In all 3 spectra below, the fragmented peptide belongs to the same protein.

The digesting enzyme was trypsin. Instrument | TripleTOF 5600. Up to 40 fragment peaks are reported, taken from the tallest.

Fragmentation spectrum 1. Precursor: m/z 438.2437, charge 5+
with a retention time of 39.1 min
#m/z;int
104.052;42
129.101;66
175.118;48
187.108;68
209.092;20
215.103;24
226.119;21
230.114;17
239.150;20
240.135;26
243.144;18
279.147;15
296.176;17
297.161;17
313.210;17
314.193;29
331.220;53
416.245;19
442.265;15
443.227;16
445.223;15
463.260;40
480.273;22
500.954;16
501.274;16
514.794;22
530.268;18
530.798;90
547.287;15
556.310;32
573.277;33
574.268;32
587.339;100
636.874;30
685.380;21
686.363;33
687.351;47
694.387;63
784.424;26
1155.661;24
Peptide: MNKAELIDVLTQKLGSDRR (99%)
What each peak is:
104.052	imm. M
175.118	y1
187.108	int. DV-CO
215.103	int. DV
230.114	int. TQ
243.144	int. NK
313.210	y2-H2O
314.193	y2-NH3
331.220	y2
416.245	y7²⁺
442.265	int. KAEL
443.227	int. NKAE
445.223	b4
463.260	y12³⁺
480.273	y8²⁺
500.954	y13³⁺
530.798	y9²⁺
573.277	y5-NH3
574.268	b5
587.339	y10²⁺
636.874	y11²⁺
685.380	y6-H2O
686.363	y6-NH3
687.351	b6
694.387	y12²⁺
1155.661	y10-H2O

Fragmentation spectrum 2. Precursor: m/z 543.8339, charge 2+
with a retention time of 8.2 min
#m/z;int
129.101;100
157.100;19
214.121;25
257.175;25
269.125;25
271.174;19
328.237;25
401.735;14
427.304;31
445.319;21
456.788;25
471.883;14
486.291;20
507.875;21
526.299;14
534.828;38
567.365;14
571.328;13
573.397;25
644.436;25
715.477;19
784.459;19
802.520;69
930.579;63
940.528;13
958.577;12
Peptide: GVGASAAKKVAK (99%)
What each peak is:
129.101	a2
157.100	b2
214.121	b3
328.237	int. AKK
427.304	y4-H2O
445.319	y4
456.788	y10-H2O²⁺
534.828	precursor-H2O²⁺
573.397	y5
644.436	y6
715.477	y7
802.520	y8
930.579	y10

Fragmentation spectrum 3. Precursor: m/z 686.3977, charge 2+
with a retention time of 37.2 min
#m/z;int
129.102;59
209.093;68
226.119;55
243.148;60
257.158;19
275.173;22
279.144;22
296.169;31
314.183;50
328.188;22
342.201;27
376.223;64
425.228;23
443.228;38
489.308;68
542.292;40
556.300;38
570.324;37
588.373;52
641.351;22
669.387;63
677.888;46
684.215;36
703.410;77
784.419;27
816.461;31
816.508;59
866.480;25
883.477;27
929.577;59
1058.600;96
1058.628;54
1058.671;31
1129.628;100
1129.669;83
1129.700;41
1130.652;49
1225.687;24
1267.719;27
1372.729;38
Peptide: NKAELIDVLTQK (99%)
What each peak is:
129.102	y1-H2O
226.119	b2-NH3
243.148	b2
275.173	y2
296.169	b3-H2O
314.183	b3
328.188	int. IDV
376.223	y3
443.228	b4
489.308	y4
556.300	b5
588.373	y5
669.387	b6
677.888	precursor-NH3²⁺
703.410	y6
784.419	b7
883.477	b8
929.577	y8
1058.600	y9
1129.628	y10
1225.687	b11

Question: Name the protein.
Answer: DNA-binding protein HupB (hupB, P9WMK7, Mycobacterium tuberculosis).

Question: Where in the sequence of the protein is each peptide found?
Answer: MNKAELIDVLTQKLGSDRR (3-21), NKAELIDVLTQK (4-15), GVGASAAKKVAK (107-118).

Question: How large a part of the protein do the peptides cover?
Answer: The peptides cover 31 of the 216 residues, i.e. 14%.